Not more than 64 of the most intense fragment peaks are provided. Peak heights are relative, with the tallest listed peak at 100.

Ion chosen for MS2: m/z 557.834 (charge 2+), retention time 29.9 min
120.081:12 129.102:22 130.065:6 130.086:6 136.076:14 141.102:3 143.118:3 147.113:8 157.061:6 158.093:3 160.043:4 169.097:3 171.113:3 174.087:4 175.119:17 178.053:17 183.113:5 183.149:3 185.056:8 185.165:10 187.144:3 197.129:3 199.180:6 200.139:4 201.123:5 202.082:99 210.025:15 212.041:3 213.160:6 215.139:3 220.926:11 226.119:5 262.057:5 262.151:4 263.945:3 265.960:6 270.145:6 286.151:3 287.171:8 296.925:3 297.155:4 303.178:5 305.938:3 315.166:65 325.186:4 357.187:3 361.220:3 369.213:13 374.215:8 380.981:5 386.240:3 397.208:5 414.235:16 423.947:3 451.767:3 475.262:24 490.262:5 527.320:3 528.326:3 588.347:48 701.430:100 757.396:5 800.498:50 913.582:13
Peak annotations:
175.119  y1 +R
303.178  y3 +GA
374.215  y4 +A
475.262  y5 +T
588.347  y6 +I
701.430  y7 +I
800.498  y8 +V
913.582  y9 +L
202.082  b2 +SN
315.166  b3 +L
414.235  b4 +V
527.320  b5 +I
158.093  y1-NH3
286.151  y3-NH3
357.187  y4-NH3
185.056  b2-NH3
297.155  b3-H2O
397.208  b4-NH3
174.087  a2
287.171  a3
386.240  a4
185.165  internal LV-CO
187.144  internal IT-CO
197.129  internal IT-H2O
213.160  internal LV
215.139  internal IT
ID: SNLVIITAGAR
ID confidence: confident, 99%
Modified residues: none | Chemical formula: C48H87N15O15 | Measured neutral mass: 1113.653 Da | Termini: one end was not made by the enzyme | Stretches of unproven order: S1-N2, G9-A10

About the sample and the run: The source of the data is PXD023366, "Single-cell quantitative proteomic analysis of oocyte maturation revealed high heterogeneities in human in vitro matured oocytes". Sampled organism(s): Homo sapiens. Single-cell label-free proteomics compared human oocytes at the germinal vesicle (immature) stage with metaphase II oocytes matured in vitro or in vivo, to describe protein changes during maturation and heterogeneity of in vitro matured oocytes. Several oocytes were often taken from the same donor. The sample: material: oocyte (single cell); time: metaphase II; treatment: in vitro maturation. Enzymatic digestion was performed using trypsin. Spectra were recorded on Q Exactive HF using HCD fragmentation.